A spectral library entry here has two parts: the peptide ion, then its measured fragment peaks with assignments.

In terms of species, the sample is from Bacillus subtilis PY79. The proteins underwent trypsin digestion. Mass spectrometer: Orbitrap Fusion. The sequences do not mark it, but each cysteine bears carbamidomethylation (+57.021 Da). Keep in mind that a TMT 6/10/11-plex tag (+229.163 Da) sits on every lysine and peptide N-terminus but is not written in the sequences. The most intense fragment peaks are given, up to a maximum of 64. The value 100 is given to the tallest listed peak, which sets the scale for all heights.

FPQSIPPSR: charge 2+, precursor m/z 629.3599
<pre>
112.087 [2] "R-NH3 immonium"
115.087 [2]
175.119 [14] "y1"
176.160 [9]
178.232 [4]
185.093 [2] "internal PS"
188.160 [8]
195.113 [2] "internal PP"
226.119 [8] "internal PQ"
229.168 [2]
230.171 [81] "cleaved tag"
245.126 [2] "y2-NH3"
248.182 [5]
259.265 [78]
282.146 [3] "internal PPS"
295.141 [6] "internal PQS-H2O"
299.172 [9]
300.156 [5]
313.152 [11] "internal PQS"
315.178 [2]
342.178 [10] "y3-NH3"
349.245 [37] "a1"
359.206 [3] "y3"
376.277 [3]
377.240 [43] "b1"
380.231 [2]
396.226 [18]
398.241 [4]
403.231 [2]
408.226 [6]
414.236 [2]
421.221 [3]
422.205 [4]
426.237 [4] "internal PQSI"
438.247 [4] "y4-H2O"
439.232 [47] "y4-NH3"
456.258 [44] "y4"
474.293 [2] "b2"
491.320 [2]
516.318 [4]
569.343 [6] "y5"
574.357 [3] "a3"
602.353 [11] "b3"
656.375 [14] "y6"
661.389 [10] "a4"
671.374 [15] "b4-H2O"
689.385 [40] "b4"
756.463 [3]
767.405 [2] "y7-NH3"
774.474 [14] "a5"
784.442 [9]
802.469 [19] "b5"
851.475 [1]
863.476 [6] "y8-H2O"
864.463 [3] "y8-NH3"
881.486 [100] "y8"
1010.541 [2]
1028.555 [17]
1069.573 [2]
1081.581 [3]
1082.570 [13]
1099.586 [78]
1239.708 [6]
1257.719 [81] "prec"
</pre>
Posterior probability: 99%

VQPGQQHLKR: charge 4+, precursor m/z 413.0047
<pre>
101.071 [7] "Q immonium"
110.072 [17] "H immonium"
175.120 [11] "y1"
176.160 [5]
188.160 [3]
221.104 [2]
223.157 [2]
230.171 [43] "cleaved tag"
248.182 [24]
249.099 [4]
259.265 [100]
283.141 [3] "internal QPG"
287.193 [4]
301.245 [27] "a1"
317.260 [3]
329.240 [54] "b1"
346.267 [34]
376.277 [3]
377.158 [3]
429.304 [6] "a2"
440.273 [17] "b2-NH3"
446.790 [3]
457.299 [44] "b2"
489.267 [3]
509.330 [4]
510.818 [2]
515.353 [5] "y2-NH3"
566.352 [3]
585.431 [3]
594.348 [7] "b4-NH3"
598.332 [3]
611.374 [6] "b4"
624.396 [3]
628.437 [5] "y3-NH3"
645.465 [9] "y3"
666.447 [3]
667.448 [21]
698.326 [2]
719.446 [4]
752.451 [3]
765.500 [5] "y4-NH3"
782.523 [24] "y4"
825.427 [4]
846.467 [2]
863.484 [4]
880.514 [3]
881.513 [5]
893.556 [10] "y5-NH3"
908.549 [4]
910.582 [19] "y5"
920.508 [4]
937.536 [6]
938.536 [12]
943.686 [4]
1004.592 [5]
1017.562 [3]
1021.617 [17] "y6-NH3"
1034.586 [11]
1038.641 [14] "y6"
1060.611 [4]
1078.636 [15] "y7-NH3"
1095.663 [44] "y7"
1175.690 [5] "y8-NH3"
1192.716 [25] "y8"
</pre>
Posterior probability: 99%

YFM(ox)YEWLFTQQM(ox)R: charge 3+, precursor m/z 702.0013
<pre>
102.055 [4] "E immonium"
110.071 [11]
120.081 [24] "F immonium"
136.076 [25] "Y immonium"
150.093 [6]
150.117 [11]
159.092 [56] "W immonium"
169.134 [3]
175.119 [11] "y1"
176.160 [4]
178.232 [11]
185.093 [4]
187.087 [4]
188.160 [4]
221.129 [3]
230.171 [38] "cleaved tag"
248.181 [40]
258.156 [3] "y2-CH4SO"
259.268 [100]
263.154 [3]
293.114 [4]
361.200 [8]
365.240 [8] "a1"
376.277 [20]
379.708 [6]
393.235 [16] "b1"
430.231 [6]
433.299 [8]
450.214 [3] "y3"
504.336 [3]
512.309 [9] "a2"
514.275 [8] "y4-CH4SO"
540.304 [40] "b2"
577.355 [4]
578.275 [5] "y4"
603.326 [4]
613.369 [10]
615.323 [23] "y5-CH4SO"
618.380 [12]
623.342 [16] "b3-CH4SO"
679.321 [12] "y5"
687.341 [47] "b3"
717.450 [8]
741.943 [4]
758.412 [4]
762.393 [60] "y6-CH4SO"
786.406 [12] "b4-CH4SO"
808.403 [7]
822.411 [6] "a4"
826.392 [15] "y6"
850.404 [19] "b4"
875.478 [23] "y7-CH4SO"
887.456 [8]
915.449 [37] "b5-CH4SO"
931.587 [4]
951.451 [6] "a5"
979.447 [46] "b5"
1061.560 [15] "y8-CH4SO"
1073.534 [10]
1101.529 [15] "b6-CH4SO"
1154.699 [7]
1165.527 [6] "b6"
1283.740 [15]
1382.811 [9]
</pre>
Posterior probability: 99%